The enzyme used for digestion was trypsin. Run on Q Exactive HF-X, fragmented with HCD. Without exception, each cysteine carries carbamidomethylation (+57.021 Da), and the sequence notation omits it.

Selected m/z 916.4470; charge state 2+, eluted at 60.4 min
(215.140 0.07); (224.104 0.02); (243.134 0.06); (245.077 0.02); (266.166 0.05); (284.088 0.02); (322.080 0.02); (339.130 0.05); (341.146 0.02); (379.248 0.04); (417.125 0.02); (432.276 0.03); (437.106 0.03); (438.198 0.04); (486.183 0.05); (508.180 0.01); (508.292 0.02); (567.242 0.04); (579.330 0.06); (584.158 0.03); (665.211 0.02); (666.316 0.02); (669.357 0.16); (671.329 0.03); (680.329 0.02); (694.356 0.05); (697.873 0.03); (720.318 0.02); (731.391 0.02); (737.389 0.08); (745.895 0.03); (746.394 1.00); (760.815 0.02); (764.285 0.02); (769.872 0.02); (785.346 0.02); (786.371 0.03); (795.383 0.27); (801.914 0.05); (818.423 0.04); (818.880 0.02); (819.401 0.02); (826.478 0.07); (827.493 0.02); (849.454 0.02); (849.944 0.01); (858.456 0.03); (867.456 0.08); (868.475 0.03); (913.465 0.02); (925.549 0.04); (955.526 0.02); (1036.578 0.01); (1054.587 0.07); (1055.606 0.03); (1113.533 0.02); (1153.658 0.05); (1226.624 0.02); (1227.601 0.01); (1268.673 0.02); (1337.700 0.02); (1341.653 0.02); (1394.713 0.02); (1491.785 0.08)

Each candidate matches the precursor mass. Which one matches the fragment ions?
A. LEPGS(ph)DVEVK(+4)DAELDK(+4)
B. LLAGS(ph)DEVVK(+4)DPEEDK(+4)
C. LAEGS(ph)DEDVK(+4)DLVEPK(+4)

Answer: A

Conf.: high
Ions assigned:
266.166,y2+
379.248,y3+
508.292,y4+
579.330,y5+
694.356,y6+
826.478,y7+
925.549,y8+
1054.587,y9+
1153.658,y10+
1268.673,y11+
795.383,y14++
243.134,b2+
1036.578,y9-H2O+
1337.700,y12-H3PO4+
669.357,y12-H3PO4++
697.873,y13-H3PO4++
1491.785,y14-H3PO4+
746.394,y14-H3PO4++
786.371,y14-H2O++
680.329,b7-H3PO4+
1226.624,b12-H3PO4+
215.140,a2+
867.456,precursor-H3PO4++
322.080,internal PGS(ph)
437.106,internal PGS(ph)D